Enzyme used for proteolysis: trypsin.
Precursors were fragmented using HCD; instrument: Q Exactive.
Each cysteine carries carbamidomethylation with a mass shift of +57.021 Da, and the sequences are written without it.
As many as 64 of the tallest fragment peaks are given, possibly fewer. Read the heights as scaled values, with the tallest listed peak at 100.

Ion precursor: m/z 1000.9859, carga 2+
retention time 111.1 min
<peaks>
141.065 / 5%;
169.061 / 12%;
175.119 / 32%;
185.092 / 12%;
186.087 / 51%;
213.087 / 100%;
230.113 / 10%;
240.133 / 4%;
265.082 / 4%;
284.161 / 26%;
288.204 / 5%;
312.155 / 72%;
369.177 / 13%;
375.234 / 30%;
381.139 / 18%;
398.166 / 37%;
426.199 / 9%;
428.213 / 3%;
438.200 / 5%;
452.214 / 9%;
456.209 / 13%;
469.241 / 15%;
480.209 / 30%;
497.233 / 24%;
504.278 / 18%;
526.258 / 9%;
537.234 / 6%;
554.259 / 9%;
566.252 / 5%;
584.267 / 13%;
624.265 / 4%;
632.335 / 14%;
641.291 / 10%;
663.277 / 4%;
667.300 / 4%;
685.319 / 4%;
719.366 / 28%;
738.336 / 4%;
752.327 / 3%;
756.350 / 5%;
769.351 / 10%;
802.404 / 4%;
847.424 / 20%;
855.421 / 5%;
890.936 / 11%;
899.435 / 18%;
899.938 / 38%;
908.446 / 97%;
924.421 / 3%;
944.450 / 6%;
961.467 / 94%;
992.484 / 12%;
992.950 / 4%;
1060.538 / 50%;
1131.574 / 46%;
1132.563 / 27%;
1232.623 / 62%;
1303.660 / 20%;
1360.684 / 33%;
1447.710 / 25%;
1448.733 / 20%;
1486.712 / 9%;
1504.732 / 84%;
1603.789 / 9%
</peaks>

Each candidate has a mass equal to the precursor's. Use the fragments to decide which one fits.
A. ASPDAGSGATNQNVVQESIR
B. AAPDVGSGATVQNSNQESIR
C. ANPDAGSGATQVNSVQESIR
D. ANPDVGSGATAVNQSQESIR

D

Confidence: secure, 98%
Ions assigned: 169.061 is b2-NH3, 175.119 is y1, 185.092 is int. PD-CO, 186.087 is b2, 213.087 is int. PD, 230.113 is int. GAT, 288.204 is y2, 312.155 is int. PDV, 369.177 is int. PDVG, 375.234 is y3, 381.139 is b4-NH3, 398.166 is b4, 426.199 is int. NPDV, 456.209 is int. PDVGS, 469.241 is a5, 480.209 is b5-NH3, 497.233 is b5, 504.278 is y4, 526.258 is a6, 537.234 is b6-NH3, 554.259 is b6, 624.265 is b7-NH3, 632.335 is y5, 641.291 is b7, 719.366 is y6, 752.327 is b9-NH3, 769.351 is b9, 802.404 is y16²⁺, 847.424 is y7, 899.435 is y18-H2O²⁺, 899.938 is y18-NH3²⁺, 908.446 is y18²⁺, 944.450 is y8-NH3, 961.467 is y8, 1060.538 is y9, 1131.574 is y10, 1232.623 is y11, 1303.660 is y12, 1360.684 is y13, 1447.710 is y14, 1486.712 is y15-H2O, 1504.732 is y15, 1603.789 is y16